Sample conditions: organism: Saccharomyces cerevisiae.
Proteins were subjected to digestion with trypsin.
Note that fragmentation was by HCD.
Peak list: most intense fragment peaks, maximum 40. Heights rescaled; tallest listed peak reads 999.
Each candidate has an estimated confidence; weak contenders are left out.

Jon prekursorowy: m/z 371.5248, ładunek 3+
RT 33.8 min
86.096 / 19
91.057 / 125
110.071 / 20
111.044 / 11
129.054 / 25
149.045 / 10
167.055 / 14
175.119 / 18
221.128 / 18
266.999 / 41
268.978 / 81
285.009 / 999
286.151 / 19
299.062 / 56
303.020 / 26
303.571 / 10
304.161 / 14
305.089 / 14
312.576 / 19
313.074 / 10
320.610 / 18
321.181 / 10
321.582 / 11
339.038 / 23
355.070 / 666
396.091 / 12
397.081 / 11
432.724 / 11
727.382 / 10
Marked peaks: y1 +R 175.119 | y6 727.382 | y7^2 +H 432.724 | a2 221.128 | imm(H) 110.071
Likeliest peptide: TFHQVHSTR
Estimated confidence: fairly confident, 90%
PTMs: none | Molecular formula: C48H73N17O14 | Matched intensity: 3%